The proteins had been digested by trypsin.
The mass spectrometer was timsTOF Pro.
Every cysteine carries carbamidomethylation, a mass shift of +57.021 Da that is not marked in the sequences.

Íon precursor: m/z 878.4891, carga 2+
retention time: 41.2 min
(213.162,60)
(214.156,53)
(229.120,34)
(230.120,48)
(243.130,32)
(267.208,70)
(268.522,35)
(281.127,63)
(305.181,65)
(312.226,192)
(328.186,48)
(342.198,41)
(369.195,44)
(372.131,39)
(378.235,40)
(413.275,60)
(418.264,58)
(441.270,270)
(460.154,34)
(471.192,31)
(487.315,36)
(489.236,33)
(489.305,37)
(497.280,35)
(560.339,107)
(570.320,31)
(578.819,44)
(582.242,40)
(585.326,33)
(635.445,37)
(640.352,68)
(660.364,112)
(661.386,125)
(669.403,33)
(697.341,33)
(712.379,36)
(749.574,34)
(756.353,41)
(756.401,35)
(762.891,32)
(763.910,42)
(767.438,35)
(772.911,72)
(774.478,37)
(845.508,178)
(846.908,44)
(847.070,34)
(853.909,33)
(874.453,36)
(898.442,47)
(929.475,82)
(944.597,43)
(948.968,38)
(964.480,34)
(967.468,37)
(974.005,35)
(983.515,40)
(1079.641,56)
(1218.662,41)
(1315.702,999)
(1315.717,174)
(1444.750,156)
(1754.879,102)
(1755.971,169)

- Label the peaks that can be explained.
  305.181 y3
418.264 y4
489.305 y5
560.339 y6
661.386 y7
774.478 y8
845.508 y9
1218.662 y13
1315.702 y14
1444.750 y15
213.162 b2
312.226 b3
441.270 b4
763.910 y16-NH3^2
964.480 b10-H2O
413.275 a4
1755.971 p
229.120 int(VE)
328.186 int(VVE)
372.131 int(PGGC)

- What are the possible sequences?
  1. LVVEPGGCVALTAALTGK: 0.99

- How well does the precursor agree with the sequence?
  Calc. m/z 878.4873, error +2.0 ppm.

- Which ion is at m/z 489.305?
  m/z 489.305 is y5: the last 5 residues (ALTGK), charge 1+.